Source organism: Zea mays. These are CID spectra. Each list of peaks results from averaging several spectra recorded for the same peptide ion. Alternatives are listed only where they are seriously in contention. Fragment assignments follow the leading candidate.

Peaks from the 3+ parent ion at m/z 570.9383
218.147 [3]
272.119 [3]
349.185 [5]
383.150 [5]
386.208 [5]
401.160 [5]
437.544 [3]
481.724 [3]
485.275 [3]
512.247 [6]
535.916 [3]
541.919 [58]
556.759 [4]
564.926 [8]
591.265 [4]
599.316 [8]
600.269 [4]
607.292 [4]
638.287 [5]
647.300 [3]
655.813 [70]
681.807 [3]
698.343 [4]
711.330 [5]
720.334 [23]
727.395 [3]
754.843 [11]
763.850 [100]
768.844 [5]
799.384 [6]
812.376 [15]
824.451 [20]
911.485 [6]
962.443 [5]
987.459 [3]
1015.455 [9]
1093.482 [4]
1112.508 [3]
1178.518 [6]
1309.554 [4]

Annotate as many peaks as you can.
218.147 → y2 +AK
349.185 → y3 +M
512.247 → y4 +Y
698.343 → y6 +SV
556.759 → y9^2 +REE
607.292 → y10^2 +T
655.813 → y11^2 +P
720.334 → y12^2 +E
763.850 → y13^2 +S
812.376 → y14^2 +P
541.919 → y14^3
272.119 → b3 +SPS
401.160 → b4 +E
600.269 → b11^2
681.807 → b12^2 +Y
647.300 → y11-NH3^2
711.330 → y12-H2O^2
754.843 → y13-H2O^2
383.150 → b4-H2O
591.265 → b11-H2O^2
564.926 → p-H2O^3

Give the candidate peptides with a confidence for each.
SPSEPTREESVYMAK
Conf.: firm, 99%
Other possibilities: nothing close